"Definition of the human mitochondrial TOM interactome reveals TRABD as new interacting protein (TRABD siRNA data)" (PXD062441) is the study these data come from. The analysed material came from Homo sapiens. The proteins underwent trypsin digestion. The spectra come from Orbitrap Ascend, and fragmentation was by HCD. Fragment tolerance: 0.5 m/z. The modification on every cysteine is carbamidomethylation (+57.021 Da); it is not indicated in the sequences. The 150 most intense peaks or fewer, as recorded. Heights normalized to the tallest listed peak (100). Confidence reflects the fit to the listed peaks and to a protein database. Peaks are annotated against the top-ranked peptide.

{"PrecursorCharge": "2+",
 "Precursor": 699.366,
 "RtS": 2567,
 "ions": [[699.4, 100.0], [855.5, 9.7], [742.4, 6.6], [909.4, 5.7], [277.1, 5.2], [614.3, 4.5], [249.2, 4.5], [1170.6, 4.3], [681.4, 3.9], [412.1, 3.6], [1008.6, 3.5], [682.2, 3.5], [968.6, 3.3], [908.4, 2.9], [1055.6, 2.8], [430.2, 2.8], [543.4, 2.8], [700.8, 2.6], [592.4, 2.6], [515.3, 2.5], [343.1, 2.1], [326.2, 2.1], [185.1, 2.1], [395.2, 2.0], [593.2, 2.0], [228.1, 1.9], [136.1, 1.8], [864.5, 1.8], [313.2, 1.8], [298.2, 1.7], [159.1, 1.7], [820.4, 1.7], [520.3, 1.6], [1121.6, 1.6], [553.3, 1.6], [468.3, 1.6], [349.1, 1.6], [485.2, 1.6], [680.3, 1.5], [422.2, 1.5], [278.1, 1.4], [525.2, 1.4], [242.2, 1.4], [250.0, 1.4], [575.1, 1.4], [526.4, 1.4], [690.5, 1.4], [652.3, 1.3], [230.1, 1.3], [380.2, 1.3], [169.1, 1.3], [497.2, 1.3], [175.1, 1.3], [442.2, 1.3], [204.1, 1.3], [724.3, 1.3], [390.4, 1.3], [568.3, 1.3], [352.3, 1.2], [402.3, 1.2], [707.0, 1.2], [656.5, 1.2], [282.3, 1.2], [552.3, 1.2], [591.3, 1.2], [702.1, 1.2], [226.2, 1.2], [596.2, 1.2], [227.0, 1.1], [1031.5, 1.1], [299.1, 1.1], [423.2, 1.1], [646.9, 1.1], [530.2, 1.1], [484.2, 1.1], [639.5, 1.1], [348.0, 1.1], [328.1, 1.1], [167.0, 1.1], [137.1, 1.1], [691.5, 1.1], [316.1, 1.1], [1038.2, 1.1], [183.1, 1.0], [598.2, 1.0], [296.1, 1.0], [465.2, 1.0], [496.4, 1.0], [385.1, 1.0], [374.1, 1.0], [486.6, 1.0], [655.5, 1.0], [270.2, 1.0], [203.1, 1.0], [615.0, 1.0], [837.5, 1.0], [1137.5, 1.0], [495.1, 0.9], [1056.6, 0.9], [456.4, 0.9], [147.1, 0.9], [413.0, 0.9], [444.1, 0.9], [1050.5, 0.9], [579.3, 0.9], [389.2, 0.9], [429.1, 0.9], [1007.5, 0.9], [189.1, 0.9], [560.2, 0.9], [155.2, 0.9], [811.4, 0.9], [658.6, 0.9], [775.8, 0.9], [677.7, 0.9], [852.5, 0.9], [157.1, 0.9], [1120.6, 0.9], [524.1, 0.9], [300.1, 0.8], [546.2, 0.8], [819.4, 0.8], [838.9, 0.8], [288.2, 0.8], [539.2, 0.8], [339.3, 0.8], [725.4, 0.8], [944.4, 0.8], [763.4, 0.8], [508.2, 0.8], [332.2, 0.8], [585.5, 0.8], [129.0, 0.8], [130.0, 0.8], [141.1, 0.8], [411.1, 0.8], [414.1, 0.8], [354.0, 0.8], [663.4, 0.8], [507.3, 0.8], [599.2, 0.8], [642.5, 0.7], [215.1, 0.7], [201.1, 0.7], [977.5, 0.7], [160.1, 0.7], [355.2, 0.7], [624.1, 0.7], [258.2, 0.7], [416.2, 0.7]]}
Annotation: 185.1 [y1], 313.2 [y2], 326.2 [b3-NH3], 343.1 [b3], 430.2 [b4], 442.2 [y3], 515.3 [a5], 614.3 [y5], 690.5 [precursor-H2O^2], 742.4 [y6], 855.5 [y7], 968.6 [y8], 1055.6 [y9], 1056.6 [y9 isotope], 1170.6 [y10]
Leading candidate: LNDSILQATEQR[Label:13C(6)15N(4)], probability 99%
Modifications: a heavy SILAC label on R12
Chemical formula: C51[13C]6H98N14[15N]4O22
Calculated monoisotopic mass: 1396.7186 Da
Matched intensity: 15%
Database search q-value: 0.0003
Protein match: Desmoplakin (DSP, P15924)
Location: 1256-1267
Organism: Homo sapiens
Neutral mass: 1396.717 Da
Order not fixed by the main ion series: L1-N2, A8-T9